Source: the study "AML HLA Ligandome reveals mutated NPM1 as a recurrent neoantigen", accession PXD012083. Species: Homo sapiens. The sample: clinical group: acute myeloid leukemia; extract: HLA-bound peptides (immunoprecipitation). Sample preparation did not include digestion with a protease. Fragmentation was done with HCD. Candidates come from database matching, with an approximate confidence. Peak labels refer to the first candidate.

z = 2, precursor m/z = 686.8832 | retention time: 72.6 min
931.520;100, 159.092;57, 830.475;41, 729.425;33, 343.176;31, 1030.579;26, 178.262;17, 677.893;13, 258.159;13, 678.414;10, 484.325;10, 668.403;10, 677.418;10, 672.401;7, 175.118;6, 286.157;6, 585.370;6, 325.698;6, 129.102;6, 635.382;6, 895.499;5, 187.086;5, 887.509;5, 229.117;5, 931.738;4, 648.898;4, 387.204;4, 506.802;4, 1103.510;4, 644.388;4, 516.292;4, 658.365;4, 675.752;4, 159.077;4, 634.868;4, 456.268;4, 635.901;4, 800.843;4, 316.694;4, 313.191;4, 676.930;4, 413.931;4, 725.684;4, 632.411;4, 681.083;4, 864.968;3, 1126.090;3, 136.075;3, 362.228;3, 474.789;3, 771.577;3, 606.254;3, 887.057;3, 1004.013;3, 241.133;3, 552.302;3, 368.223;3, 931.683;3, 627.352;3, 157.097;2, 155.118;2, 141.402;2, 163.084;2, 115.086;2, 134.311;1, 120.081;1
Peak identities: 129.102 a(2), 157.097 b(2), 159.077 int. TG, 159.092 W immonium, 175.118 y(1), 258.159 int. VW-CO, 286.157 int. VW, 343.176 b(3), 387.204 int. WVT, 484.325 y(4), 585.370 y(5), 658.365 y(12)++, 672.401 y(6), 729.425 y(7), 830.475 y(8), 931.520 y(9), 1030.579 y(10)
Call: GVWVTTGSTPVLR
P(correct): 0.99
Not ruled out: nothing close
Mods: none; Chemical formula: C62H101N17O18; Explained intensity: 62%; Backbone bonds with an ion: 10 of 12; Organism: Homo sapiens; Observed mass: 1371.752 Da